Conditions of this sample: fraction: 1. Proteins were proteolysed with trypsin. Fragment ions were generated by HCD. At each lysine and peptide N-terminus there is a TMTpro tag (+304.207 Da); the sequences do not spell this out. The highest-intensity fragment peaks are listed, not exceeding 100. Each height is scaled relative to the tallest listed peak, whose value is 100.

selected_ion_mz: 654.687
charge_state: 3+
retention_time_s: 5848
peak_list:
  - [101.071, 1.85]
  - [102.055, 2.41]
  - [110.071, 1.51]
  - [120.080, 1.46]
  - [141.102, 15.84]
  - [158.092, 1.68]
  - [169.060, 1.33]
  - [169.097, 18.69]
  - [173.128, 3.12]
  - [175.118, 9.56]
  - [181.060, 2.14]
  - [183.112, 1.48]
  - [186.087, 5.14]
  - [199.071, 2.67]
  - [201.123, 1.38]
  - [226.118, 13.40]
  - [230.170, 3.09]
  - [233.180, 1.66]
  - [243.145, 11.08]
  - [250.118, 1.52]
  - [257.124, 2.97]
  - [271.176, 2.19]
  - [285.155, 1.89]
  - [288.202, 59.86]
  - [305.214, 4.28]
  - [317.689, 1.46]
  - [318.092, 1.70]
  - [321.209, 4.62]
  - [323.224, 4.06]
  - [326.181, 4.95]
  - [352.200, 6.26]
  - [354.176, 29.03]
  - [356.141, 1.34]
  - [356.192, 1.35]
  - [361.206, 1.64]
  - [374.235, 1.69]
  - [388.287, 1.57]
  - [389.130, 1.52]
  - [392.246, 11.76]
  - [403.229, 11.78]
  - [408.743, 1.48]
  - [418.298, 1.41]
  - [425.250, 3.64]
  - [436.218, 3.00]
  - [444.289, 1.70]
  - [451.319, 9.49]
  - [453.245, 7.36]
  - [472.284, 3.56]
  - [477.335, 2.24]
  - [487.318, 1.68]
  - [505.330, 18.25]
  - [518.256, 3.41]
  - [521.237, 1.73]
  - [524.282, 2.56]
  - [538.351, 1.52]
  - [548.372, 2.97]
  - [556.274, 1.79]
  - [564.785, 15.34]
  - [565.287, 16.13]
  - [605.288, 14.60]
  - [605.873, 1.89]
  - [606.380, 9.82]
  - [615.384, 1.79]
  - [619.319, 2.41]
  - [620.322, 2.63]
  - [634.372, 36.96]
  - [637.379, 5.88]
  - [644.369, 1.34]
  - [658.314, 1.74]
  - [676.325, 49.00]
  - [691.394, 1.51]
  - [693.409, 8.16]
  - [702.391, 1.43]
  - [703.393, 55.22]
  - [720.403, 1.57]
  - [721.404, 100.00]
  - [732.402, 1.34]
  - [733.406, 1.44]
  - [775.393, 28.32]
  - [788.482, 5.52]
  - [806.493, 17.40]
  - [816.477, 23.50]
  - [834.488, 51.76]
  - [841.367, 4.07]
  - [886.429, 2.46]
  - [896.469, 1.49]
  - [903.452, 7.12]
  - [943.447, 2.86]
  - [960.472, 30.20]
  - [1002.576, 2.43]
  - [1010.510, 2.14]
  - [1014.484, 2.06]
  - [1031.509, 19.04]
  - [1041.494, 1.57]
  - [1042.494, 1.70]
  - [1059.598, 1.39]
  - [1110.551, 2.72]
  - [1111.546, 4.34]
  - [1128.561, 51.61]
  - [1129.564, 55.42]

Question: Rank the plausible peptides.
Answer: SLESIPAGQVASDDLR - 0.99

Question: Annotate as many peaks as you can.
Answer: 101.071 Imm-Q | 102.055 Imm-E | 141.102 internal PA-CO | 158.092 y1-NH3 | 169.097 internal PA | 173.128 internal SI-CO | 175.118 y1 | 183.112 internal SI-H2O | 186.087 internal GQ | 201.123 internal SI | 226.118 internal PAG | 257.124 internal AGQ | 271.176 y2-NH3 | 285.155 internal GQV | 288.202 y2 | 305.214 whole tag | 318.092 internal SDD | 354.176 internal PAGQ | 356.192 internal AGQV | 389.130 internal ASDD | 392.246 b1 | 403.229 y3 | 453.245 internal PAGQV | 477.335 a2 | 487.318 b2-H2O | 505.330 b2 | 518.256 y4 | 524.282 internal PAGQVA | 556.274 y11-NH3++ | 564.785 y11++ | 565.287 y11++ 13C | 605.288 y5 | 606.380 a3 | 634.372 b3 | 658.314 y6-H2O | 676.325 y6 | 693.409 a4 | 703.393 b4-H2O | 721.404 b4 | 775.393 y7 | 806.493 a5 | 816.477 b5-H2O | 834.488 b5 | 886.429 y8-NH3 | 903.452 y8 | 943.447 y9-NH3 | 960.472 y9 | 1002.576 b7 | 1014.484 y10-NH3 | 1031.509 y10 | 1059.598 b8 | 1110.551 y11-H2O | 1111.546 y11-NH3 | 1128.561 y11 | 1129.564 y11 13C